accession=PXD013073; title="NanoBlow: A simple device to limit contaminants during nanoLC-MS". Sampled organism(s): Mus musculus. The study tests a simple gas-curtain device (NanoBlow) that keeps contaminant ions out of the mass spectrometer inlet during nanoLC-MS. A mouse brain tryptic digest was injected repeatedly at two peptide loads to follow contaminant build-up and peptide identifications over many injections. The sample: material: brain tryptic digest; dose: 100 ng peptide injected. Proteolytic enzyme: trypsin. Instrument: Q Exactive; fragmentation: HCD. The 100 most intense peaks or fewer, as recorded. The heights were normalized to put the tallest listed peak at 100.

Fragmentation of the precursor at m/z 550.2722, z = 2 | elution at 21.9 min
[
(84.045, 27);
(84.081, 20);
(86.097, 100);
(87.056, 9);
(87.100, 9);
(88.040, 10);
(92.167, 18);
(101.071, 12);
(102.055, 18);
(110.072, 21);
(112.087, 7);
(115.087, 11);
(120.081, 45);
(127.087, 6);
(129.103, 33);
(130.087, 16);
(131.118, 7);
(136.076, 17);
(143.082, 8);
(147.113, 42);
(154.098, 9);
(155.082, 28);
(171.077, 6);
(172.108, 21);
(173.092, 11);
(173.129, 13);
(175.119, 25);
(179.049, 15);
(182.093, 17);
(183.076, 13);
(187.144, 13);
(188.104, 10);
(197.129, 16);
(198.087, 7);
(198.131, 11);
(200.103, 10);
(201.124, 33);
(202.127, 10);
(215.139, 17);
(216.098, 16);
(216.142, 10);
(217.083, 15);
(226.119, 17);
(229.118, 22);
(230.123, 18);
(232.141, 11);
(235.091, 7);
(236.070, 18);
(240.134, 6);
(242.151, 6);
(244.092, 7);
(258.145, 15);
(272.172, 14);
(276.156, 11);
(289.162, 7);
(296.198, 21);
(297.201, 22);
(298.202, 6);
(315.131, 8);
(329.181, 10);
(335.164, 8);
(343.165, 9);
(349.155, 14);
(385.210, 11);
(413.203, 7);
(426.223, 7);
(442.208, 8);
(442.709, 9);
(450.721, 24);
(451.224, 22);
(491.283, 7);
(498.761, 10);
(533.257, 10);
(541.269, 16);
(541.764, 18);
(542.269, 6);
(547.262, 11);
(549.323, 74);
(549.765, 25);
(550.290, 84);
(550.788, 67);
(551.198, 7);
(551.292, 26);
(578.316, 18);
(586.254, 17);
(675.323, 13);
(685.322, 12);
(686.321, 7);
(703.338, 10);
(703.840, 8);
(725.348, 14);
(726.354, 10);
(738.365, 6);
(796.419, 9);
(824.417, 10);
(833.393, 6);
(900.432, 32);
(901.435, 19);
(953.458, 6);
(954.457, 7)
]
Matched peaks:
ion	m/z
y7+	900.432
imm E-H2O	84.045
y1+	175.119
y7++	450.721
y7++ M+1	451.224
a2+	172.108
y7+ M+1	901.435
imm E	102.055
b2-H2O+	182.093
precursor-H2O++	541.269
b2-NH3+	183.076
y5+	675.323
a1+	101.071
y2+	232.141
y4+	547.262
b2+	200.103
y7-NH3++ M+1	442.709
y7-NH3++	442.208
y8-H2O+ M+1	954.457
imm R-NH3	112.087
y8-H2O+	953.458
Ranking:
  QAPQQWEGR | firm, 98%
Mods: none; Monoisotopic mass: 1098.5207 Da; Precursor error: +8.4 ppm; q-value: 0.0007; From protein: Mammalian ependymin-related protein 1 (Epdr1, Q99M71); Neutral mass: 1098.530 Da; Specificity: one end was not made by the enzyme; Residues whose order the peaks leave open: Q1-A2, P3-Q4, W6-E7